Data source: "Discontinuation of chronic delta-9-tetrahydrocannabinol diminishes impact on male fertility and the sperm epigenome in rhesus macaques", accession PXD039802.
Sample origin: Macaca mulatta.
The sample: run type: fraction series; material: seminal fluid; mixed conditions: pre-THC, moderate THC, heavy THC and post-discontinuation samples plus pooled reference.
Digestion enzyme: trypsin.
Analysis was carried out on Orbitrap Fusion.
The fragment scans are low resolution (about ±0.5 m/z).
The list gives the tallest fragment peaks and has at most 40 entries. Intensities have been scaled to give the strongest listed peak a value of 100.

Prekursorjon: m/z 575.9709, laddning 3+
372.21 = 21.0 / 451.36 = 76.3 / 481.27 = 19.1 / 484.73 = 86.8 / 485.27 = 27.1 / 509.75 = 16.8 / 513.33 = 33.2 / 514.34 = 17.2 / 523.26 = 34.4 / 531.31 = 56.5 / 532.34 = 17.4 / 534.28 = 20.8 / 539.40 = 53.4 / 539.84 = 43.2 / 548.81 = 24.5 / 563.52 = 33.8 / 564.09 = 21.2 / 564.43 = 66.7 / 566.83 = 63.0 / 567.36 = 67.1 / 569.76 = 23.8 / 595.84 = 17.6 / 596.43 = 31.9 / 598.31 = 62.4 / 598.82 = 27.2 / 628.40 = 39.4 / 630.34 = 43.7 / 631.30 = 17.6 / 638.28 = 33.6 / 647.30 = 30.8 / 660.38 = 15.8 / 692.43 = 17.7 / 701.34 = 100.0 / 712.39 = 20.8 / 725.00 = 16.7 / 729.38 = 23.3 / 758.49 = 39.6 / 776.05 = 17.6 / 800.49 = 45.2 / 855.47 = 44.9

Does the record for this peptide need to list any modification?
Yes. Present: a TMTpro tag on the N-terminus.

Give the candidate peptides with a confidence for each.
- [+304.2071]-EEEYLQVDLQR [confident]

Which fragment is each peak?
484.73 → b5^2
531.31 → y4
532.34 → y4 13C
539.84 → b6-H2O^2
548.81 → b6^2
598.31 → b7^2
630.34 → y5
631.30 → y5 13C
692.43 → b3
712.39 → b9^2
758.49 → y6
855.47 → b4